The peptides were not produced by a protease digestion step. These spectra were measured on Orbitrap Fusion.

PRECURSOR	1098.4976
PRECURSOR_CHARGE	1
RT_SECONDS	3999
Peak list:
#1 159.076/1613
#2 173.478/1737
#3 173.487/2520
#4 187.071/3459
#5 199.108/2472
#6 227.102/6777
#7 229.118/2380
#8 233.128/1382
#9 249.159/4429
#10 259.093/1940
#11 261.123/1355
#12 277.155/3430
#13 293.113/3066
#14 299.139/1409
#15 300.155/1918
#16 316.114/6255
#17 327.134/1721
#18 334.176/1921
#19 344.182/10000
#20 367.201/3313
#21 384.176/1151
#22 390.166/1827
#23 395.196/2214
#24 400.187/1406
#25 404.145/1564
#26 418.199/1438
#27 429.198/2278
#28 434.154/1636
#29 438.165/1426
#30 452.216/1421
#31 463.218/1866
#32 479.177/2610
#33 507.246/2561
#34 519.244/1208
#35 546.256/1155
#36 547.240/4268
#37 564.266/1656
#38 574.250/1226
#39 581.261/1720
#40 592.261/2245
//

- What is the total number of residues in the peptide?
  Residue count: 9.

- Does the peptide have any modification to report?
  No, nothing to report.

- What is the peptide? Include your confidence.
  YLGEEYPEV
Assignment confidence: firm

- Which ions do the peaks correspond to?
  344.182 is y3 +PEV; 507.246 is y4 +Y; 277.155 is b2 +YL; 334.176 is b3 +G; 463.218 is b4 +E; 592.261 is b5 +E; 229.118 is y2-H2O; 574.250 is b5-H2O; 249.159 is a2; 564.266 is a5; 300.155 is internal LGE; 316.114 is internal GEE; 390.166 is internal EYP; 429.198 is internal LGEE; 479.177 is internal GEEY

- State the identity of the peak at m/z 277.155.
  m/z 277.155 is identified as b2, representing the first 2 residues (YL), charge 1+.

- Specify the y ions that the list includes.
  y3 and y4.

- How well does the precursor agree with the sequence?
  Calculated m/z 1098.4990 implies an error of -1.3 ppm.

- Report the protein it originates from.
  Splicing factor 3B subunit 1 (SF3B1, O75533), residues 981 to 989.